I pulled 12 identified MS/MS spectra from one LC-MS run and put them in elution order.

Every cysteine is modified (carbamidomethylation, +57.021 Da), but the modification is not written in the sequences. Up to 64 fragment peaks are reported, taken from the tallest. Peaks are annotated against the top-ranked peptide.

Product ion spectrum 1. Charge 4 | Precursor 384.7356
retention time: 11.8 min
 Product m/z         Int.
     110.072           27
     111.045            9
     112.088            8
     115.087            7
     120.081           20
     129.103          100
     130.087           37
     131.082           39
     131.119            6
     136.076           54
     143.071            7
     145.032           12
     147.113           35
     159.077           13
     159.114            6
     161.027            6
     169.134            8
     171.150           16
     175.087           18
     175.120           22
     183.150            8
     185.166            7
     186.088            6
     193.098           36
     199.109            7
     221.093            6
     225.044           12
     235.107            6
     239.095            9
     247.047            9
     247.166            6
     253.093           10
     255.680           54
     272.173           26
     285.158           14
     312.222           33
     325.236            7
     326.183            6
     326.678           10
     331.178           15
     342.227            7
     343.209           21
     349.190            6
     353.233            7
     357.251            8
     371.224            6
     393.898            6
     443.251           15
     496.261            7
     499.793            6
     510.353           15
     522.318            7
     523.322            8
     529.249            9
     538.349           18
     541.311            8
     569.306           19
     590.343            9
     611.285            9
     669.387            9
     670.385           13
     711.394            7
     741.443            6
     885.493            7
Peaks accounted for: 147.113 is y1 | 357.251 is y3 | 741.443 is y6 | 371.224 is y6^2 | 885.493 is y8 | 443.251 is y8^2 | 499.793 is y9^2 | 342.227 is b3 | 538.349 is b5 | 590.343 is b11^2 | 393.898 is b11^3 | 129.103 is y1-H2O | 130.087 is y1-NH3 | 510.353 is a5 | 112.088 is imm(R-NH3)
Potential peptides:
1. GKRPVLGSNNRPLK (90%)
PTMs: none
Intensity explained: 29%
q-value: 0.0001
Protein's organism: Kuenenia stuttgartiensis
Residues whose order the peaks leave open: G1-R3, P4-V5, G7-S8, N9-R11, P12-L13

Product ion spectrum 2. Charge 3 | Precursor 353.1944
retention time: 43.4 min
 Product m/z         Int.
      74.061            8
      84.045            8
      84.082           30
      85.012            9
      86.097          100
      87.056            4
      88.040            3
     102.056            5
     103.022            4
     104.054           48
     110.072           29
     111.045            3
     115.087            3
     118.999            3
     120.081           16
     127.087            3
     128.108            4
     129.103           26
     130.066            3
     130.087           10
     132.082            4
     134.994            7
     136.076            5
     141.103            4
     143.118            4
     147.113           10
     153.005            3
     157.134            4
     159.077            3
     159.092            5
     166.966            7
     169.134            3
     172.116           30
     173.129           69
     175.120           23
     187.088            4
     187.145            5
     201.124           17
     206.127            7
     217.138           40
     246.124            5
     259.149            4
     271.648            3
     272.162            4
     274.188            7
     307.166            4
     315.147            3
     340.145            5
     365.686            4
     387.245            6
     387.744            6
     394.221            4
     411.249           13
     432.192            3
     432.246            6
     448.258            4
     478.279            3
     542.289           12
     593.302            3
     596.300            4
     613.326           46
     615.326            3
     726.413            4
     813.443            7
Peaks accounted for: 175.120 is y1 | 274.188 is y2 | 411.249 is y3 | 206.127 is y3^2 | 542.289 is y4 | 271.648 is y4^2 | 613.326 is y5 | 307.166 is y5^2 | 726.413 is y6 | 813.443 is y7 | 394.221 is y3-NH3 | 596.300 is y5-NH3 | 217.138 is a2 | 173.129 is internal IS-CO | 201.124 is internal IS | 272.162 is internal SIA | 340.145 is internal AMH | 86.097 is imm(L/I) | 104.054 is imm(M) | 110.072 is imm(H)
Potential peptides:
1. MISIAMHVR (99%)
PTMs: none
Intensity explained: 61%
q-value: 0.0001
Protein's organism: Kuenenia stuttgartiensis
Residues whose order the peaks leave open: M1-I2

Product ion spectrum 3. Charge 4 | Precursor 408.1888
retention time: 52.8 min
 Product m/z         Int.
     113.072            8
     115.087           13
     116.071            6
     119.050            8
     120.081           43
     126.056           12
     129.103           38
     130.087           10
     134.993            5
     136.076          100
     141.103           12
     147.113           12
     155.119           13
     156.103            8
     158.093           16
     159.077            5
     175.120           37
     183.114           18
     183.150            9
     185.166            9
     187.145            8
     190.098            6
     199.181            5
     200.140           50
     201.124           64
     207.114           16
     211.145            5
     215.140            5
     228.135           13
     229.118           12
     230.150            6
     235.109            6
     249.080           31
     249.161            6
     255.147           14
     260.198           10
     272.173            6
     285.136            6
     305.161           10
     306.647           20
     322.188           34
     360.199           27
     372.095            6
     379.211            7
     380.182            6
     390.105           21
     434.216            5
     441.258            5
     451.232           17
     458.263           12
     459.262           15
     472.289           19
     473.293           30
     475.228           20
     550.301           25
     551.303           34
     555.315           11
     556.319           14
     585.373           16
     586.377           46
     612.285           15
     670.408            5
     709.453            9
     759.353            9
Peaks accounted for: 175.120 is y1 | 360.199 is y4 | 475.228 is y5 | 612.285 is y6 | 306.647 is y6^2 | 759.353 is y7 | 380.182 is y7^2 | 229.118 is b2 | 158.093 is y1-NH3 | 201.124 is a2 | 120.081 is imm(F) | 136.076 is imm(Y)
Potential peptides:
1. DIYASGTYFHDGGAR (90%)
PTMs: none
Intensity explained: 34%
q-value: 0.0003
Residues whose order the peaks leave open: D1-I2, Y3-Y8, G12-A14

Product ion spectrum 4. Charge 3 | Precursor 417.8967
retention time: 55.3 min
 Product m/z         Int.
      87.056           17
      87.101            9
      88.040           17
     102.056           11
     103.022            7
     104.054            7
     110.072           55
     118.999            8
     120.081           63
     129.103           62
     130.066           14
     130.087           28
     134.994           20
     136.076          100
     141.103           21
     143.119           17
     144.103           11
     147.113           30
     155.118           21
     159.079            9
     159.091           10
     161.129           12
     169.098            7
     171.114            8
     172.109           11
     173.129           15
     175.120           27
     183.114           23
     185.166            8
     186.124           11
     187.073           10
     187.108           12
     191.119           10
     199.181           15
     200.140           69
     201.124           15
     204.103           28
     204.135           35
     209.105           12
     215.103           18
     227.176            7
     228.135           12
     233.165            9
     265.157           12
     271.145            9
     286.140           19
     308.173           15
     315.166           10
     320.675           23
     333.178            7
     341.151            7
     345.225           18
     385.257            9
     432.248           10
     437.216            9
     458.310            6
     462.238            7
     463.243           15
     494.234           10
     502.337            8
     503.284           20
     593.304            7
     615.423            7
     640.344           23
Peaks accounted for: 147.113 is y1 | 204.135 is y2 | 333.178 is y3 | 432.248 is y4 | 503.284 is y5 | 640.344 is y6 | 320.675 is y6^2 | 463.243 is y9^2 | 228.135 is b2 | 129.103 is y1-H2O | 130.087 is y1-NH3 | 186.124 is y2-H2O | 187.108 is y2-NH3 | 315.166 is y3-H2O | 87.056 is a1 | 200.140 is a2 | 286.140 is internal VDA | 308.173 is internal AVH | 437.216 is internal HAVE | 88.040 is imm(D) | 102.056 is imm(E) | 110.072 is imm(H)
Potential peptides:
1. NLVDAVHAVEGK (99%)
PTMs: none
Intensity explained: 44%
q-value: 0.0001
Residues whose order the peaks leave open: N1-L2, D4-V6

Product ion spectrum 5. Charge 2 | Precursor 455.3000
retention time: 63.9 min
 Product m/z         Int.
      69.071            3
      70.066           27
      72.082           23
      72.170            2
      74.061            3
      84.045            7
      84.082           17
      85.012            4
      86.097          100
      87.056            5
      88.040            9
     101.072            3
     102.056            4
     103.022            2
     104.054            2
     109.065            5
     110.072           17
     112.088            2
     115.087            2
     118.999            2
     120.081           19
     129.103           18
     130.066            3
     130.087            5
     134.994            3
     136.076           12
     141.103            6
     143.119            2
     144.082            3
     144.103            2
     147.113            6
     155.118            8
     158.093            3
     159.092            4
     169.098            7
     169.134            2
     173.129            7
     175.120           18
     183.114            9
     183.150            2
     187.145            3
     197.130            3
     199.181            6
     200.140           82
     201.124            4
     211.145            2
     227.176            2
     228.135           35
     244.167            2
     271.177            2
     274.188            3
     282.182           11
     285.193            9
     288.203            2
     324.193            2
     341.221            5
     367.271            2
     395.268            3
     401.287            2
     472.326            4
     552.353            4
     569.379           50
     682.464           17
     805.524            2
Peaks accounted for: 175.120 is y1 | 288.203 is y2 | 401.287 is y3 | 472.326 is y4 | 569.379 is y5 | 285.193 is y5^2 | 682.464 is y6 | 228.135 is b2 | 341.221 is b3 | 158.093 is y1-NH3 | 271.177 is y2-NH3 | 552.353 is y5-NH3 | 324.193 is b3-NH3 | 87.056 is a1 | 200.140 is a2 | 141.103 is internal PA-CO | 169.098 is internal PA | 183.150 is internal IP-CO | 199.181 is internal II-CO | 211.145 is internal IP | 227.176 is internal II | 282.182 is internal IPA | 395.268 is internal IIPA | 70.066 is imm(P) | 86.097 is imm(L/I) | 112.088 is imm(R-NH3)
Potential peptides:
1. NIIPALIR (99%)
PTMs: none
Intensity explained: 64%
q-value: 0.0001
Protein's organism: Kuenenia stuttgartiensis
Residues whose order the peaks leave open: N1-I2

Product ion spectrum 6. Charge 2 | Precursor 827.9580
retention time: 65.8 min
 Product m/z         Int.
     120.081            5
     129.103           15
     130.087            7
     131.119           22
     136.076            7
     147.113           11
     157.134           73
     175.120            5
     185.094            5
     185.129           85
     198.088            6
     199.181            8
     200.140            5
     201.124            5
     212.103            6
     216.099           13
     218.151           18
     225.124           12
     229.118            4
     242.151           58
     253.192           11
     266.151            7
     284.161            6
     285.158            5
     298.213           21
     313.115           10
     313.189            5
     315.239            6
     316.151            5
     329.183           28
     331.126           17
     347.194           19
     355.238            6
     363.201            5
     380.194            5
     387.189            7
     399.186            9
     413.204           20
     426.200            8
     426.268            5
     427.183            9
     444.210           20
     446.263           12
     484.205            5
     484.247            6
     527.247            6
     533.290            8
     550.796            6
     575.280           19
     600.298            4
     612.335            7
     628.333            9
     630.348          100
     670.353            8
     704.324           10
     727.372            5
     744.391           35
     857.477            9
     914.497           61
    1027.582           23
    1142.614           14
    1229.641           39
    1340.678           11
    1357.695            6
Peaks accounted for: 147.113 is y1 | 218.151 is y2 | 347.194 is y3 | 446.263 is y4 | 533.290 is y5 | 630.348 is y6 | 744.391 is y7 | 857.477 is y8 | 914.497 is y9 | 1027.582 is y10 | 1142.614 is y11 | 1229.641 is y12 | 1357.695 is y13 | 185.129 is b2 | 298.213 is b3 | 628.333 is b6 | 129.103 is y1-H2O | 130.087 is y1-NH3 | 200.140 is y2-H2O | 201.124 is y2-NH3 | 329.183 is y3-H2O | 612.335 is y6-H2O | 727.372 is y7-NH3 | 1340.678 is y13-NH3 | 670.353 is y13-H2O^2 | 157.134 is a2 | 185.094 is internal PS | 198.088 is internal QS-H2O | 212.103 is internal NP | 216.099 is internal QS | 229.118 is internal DI | 242.151 is internal IQ | 266.151 is internal PSV-H2O | 284.161 is internal PSV | 285.158 is internal GLN | 313.115 is internal QSD-H2O | 316.151 is internal SDI | 331.126 is internal QSD | 355.238 is internal IIQ | 387.189 is internal SVEA | 413.204 is internal PSVE | 444.210 is internal IQSD
Potential peptides:
1. AIIQSDIGLNPSVEAK (99%)
PTMs: none
Intensity explained: 82%
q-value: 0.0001
Protein's organism: Kuenenia stuttgartiensis
Residues whose order the peaks leave open: A1-I2

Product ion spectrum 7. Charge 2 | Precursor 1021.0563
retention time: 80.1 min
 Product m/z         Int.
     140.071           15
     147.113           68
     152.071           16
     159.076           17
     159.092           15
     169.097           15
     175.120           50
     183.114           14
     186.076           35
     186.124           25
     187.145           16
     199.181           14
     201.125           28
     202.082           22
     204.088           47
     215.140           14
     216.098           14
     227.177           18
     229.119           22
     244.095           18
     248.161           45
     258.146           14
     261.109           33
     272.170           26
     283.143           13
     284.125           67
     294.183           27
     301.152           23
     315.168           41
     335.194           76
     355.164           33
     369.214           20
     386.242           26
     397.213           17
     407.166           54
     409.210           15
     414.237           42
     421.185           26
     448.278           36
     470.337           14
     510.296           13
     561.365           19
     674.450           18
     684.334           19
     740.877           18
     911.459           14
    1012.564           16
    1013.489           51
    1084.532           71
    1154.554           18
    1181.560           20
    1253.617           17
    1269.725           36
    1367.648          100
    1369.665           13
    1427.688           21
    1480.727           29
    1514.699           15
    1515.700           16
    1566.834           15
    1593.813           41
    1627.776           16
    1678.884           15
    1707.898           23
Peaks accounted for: 147.113 is y1 | 248.161 is y2 | 335.194 is y3 | 448.278 is y4 | 561.365 is y5 | 674.450 is y6 | 1013.489 is b9 | 1084.532 is b10 | 1181.560 is b11 | 1367.648 is b13 | 684.334 is b13^2 | 1480.727 is b14 | 740.877 is b14^2 | 1593.813 is b15 | 159.076 is a2 | 284.125 is internal PAD | 355.164 is internal APAD | 510.296 is internal PADIL
Potential peptides:
1. ADEEEGRLIAPADILISTK (90%)
PTMs: none
Intensity explained: 42%
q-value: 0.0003
Protein's organism: Kuenenia stuttgartiensis
Residues whose order the peaks leave open: A1-I9, A12-D13

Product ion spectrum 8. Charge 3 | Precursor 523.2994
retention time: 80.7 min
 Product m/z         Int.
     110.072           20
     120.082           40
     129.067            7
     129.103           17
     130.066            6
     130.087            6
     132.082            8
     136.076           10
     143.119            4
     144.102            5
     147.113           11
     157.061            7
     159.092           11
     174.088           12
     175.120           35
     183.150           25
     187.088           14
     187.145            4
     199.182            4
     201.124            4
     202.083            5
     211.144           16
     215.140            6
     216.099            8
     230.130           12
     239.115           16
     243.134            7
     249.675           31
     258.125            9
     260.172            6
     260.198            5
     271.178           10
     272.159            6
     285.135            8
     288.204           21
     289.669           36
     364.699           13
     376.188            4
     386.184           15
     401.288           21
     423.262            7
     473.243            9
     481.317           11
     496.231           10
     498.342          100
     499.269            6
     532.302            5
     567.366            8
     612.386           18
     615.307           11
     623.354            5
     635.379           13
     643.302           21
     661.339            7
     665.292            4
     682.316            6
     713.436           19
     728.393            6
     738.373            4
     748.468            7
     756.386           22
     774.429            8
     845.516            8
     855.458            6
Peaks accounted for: 175.120 is y1 | 288.204 is y2 | 401.288 is y3 | 498.342 is y4 | 249.675 is y4^2 | 612.386 is y5 | 713.436 is y6 | 258.125 is b2 | 496.231 is b4 | 643.302 is b5 | 756.386 is b6 | 855.458 is b7 | 271.178 is y2-NH3 | 481.317 is y4-NH3 | 738.373 is b6-H2O | 230.130 is a2 | 615.307 is a5 | 728.393 is a6 | 183.150 is internal PI-CO | 201.124 is internal VT | 211.144 is internal PI | 216.099 is internal TN | 239.115 is internal TH | 285.135 is internal HF | 386.184 is internal THF | 499.269 is internal THFL | 110.072 is imm(H) | 120.082 is imm(F) | 159.092 is imm(W)
Potential peptides:
1. AWTHFLVTNPIIR (99%)
PTMs: none
Intensity explained: 65%
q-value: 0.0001
Residues whose order the peaks leave open: A1-W2, T3-H4

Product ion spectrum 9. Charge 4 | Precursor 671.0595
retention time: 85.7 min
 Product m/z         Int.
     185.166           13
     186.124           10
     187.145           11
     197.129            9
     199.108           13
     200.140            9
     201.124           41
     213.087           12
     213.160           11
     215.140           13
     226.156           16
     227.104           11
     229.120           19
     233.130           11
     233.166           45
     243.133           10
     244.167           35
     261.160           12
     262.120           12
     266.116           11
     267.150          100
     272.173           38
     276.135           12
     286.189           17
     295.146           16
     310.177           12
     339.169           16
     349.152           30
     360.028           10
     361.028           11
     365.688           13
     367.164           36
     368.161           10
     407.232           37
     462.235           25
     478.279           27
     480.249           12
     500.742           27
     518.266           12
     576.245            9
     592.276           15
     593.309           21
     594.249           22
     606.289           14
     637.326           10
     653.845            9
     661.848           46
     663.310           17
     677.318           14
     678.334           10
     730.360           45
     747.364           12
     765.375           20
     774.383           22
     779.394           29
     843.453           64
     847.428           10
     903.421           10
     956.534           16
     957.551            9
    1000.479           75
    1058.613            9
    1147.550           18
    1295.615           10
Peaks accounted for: 310.177 is y2 | 407.232 is y3 | 637.326 is y5 | 774.383 is y6 | 903.421 is y7 | 1000.479 is y8 | 500.742 is y8^2 | 1147.550 is y9 | 295.146 is b2 | 518.266 is y4-H2O | 267.150 is a2 | 368.161 is internal EHT
Potential peptides:
1. FFQEYGKGDEWFFPEHTEPYK (90%)
PTMs: none
Intensity explained: 26%
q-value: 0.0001
Protein's organism: Kuenenia stuttgartiensis
Residues whose order the peaks leave open: Q3-F12, T17-E18, Y20-K21

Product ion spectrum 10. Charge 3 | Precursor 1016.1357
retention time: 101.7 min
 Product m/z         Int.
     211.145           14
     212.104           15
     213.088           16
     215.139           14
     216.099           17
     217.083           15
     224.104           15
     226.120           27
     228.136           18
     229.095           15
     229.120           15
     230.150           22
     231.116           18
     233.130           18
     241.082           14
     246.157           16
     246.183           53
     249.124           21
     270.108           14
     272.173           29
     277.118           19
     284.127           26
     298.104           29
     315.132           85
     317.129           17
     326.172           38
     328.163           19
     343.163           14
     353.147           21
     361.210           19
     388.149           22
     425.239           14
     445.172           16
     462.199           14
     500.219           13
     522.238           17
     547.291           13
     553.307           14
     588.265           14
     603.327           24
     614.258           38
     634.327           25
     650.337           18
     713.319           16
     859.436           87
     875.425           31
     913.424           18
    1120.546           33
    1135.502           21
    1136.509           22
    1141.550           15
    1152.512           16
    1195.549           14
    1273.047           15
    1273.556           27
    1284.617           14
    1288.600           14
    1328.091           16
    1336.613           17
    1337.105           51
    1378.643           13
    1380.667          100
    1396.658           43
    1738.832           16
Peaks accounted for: 246.183 is y2 | 361.210 is y3 | 547.291 is y4 | 634.327 is y5 | 859.436 is y7 | 1120.546 is y10 | 1380.667 is y12 | 315.132 is b3 | 462.199 is b4 | 298.104 is b3-NH3 | 445.172 is b4-NH3 | 328.163 is internal NNV | 343.163 is internal NVE | 522.238 is internal PYGGF | 614.258 is internal PQSWD
Potential peptides:
1. GQEFM[Oxidation]WWNNVETKPYGGFPQSWDVK (85%)
PTMs: oxidation on M5
Intensity explained: 37%
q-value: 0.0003
Protein's organism: Kuenenia stuttgartiensis
Residues whose order the peaks leave open: G1-E3, M5-K13, P14-Y15, G16-F18, P19-Q20, V24-K25

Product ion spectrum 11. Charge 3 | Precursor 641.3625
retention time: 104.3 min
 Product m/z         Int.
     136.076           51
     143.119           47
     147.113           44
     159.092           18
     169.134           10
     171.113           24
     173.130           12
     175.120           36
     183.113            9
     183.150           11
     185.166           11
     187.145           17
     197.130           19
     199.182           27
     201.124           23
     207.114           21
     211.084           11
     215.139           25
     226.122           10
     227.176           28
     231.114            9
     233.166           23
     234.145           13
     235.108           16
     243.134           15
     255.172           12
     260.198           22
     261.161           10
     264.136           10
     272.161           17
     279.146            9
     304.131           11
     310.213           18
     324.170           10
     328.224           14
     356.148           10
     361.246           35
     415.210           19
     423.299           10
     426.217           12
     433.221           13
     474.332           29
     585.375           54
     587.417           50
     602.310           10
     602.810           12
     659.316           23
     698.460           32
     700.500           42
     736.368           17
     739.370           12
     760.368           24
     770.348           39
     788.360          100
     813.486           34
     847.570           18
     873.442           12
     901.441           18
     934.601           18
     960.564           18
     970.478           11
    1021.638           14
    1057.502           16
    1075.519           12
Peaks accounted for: 147.113 is y1 | 260.198 is y2 | 361.246 is y3 | 474.332 is y4 | 587.417 is y5 | 700.500 is y6 | 847.570 is y7 | 934.601 is y8 | 1021.638 is y9 | 433.221 is b3 | 659.316 is b5 | 788.360 is b6 | 901.441 is b7 | 1075.519 is b9 | 415.210 is b3-H2O | 770.348 is b6-H2O | 1057.502 is b9-H2O | 760.368 is a6 | 310.213 is internal LLT-H2O | 328.224 is internal LLT | 356.148 is internal PEE
Potential peptides:
1. EFRPEEISSFILLTLK (99%)
PTMs: none
Intensity explained: 42%
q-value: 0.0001
Residues whose order the peaks leave open: E1-R3, P4-E5

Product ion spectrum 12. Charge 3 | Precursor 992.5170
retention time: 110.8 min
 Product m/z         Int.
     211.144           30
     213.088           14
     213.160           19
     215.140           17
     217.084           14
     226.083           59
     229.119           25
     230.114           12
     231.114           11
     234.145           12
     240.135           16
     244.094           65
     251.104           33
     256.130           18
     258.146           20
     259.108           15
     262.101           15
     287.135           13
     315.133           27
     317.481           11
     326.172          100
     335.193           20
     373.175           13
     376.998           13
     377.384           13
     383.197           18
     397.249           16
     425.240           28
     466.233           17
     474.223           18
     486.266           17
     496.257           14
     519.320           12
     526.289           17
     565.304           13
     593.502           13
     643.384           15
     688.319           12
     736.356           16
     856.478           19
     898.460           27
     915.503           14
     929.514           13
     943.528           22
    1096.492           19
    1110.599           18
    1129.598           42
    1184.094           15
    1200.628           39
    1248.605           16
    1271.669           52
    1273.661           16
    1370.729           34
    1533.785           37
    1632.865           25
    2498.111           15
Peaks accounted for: 234.145 is y2 | 335.193 is y3 | 519.320 is y5 | 856.478 is y8 | 943.528 is y9 | 1129.598 is y11 | 565.304 is y11^2 | 1200.628 is y12 | 1271.669 is y13 | 1370.729 is y14 | 1533.785 is y15 | 1632.865 is y16 | 1273.661 is y25^2 | 262.101 is b3 | 244.094 is b3-H2O | 315.133 is b4-H2O | 240.135 is internal VTG-H2O | 256.130 is internal SAP | 258.146 is internal VTG | 326.172 is internal PLD | 373.175 is internal DVTG | 425.240 is internal PLDV | 526.289 is internal PLDVT
Potential peptides:
1. SSSAPLDVTGLSDIVYVAAGESHSLAITSK (90%)
PTMs: none
Intensity explained: 53%
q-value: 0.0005
Residues whose order the peaks leave open: A4-P5, L6-I14, G20-E21, H23-L25, A26-I27, S29-K30

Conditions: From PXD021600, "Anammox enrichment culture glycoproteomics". The study's record names Candidatus Kuenenia stuttgartensis and Candidatus Brocadia sapporoensis. The study characterises the surface-layer protein glycosylation of anammox bacteria, mainly Ca. Kuenenia stuttgartiensis, using a new untargeted glycoproteomics approach that bins glycan masses from high-resolution shotgun proteomics data. Enrichment culture biomass and a gel-isolated putative surface-layer protein of Ca. Brocadia sapporoensis were analysed. Recorded for this sample: material: enrichment culture biomass. enzyme=trypsin. The fragmentation method was HCD, and the measurements were made on Q Exactive.